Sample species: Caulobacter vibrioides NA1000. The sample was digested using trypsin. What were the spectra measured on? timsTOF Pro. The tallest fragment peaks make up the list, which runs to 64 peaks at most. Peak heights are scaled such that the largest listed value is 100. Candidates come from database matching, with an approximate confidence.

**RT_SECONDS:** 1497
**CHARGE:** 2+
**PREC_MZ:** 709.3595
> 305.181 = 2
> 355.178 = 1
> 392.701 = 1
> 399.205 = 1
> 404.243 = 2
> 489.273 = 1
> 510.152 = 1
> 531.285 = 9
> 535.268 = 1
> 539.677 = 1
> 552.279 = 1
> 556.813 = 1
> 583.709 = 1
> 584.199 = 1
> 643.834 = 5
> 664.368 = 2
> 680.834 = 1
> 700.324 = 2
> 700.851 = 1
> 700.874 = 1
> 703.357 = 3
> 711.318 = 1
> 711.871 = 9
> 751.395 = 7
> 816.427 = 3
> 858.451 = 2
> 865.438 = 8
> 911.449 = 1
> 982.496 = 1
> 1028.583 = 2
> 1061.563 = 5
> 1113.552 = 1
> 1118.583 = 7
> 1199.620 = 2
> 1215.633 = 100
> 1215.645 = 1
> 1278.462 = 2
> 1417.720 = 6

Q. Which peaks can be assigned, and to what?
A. 305.181 y3+ +ASK | 404.243 y4+ +V | 664.368 y6+ +PY | 751.395 y7+ +S | 865.438 y8+ +N | 1061.563 y10+ +PV | 531.285 y10++ | 1118.583 y11+ +G | 1215.633 y12+ +P | 643.834 y13++ +A | 1113.552 b11+ | 535.268 b6-H2O+ | 700.851 prec-NH3++ | 1417.720 prec+ | 552.279 internal PGPVNS

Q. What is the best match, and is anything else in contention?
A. MAPGPVNSPYVASK
Confidence in the match: 99%

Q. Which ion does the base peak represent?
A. The ion observed at m/z 1215.633 is y12+. It represents the last 12 residues (PGPVNSPYVASK), charge 1+.

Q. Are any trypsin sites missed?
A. Count: 0.

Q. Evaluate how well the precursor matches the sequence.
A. Referenced to the computed m/z of 709.3608, the error is -1.9 ppm.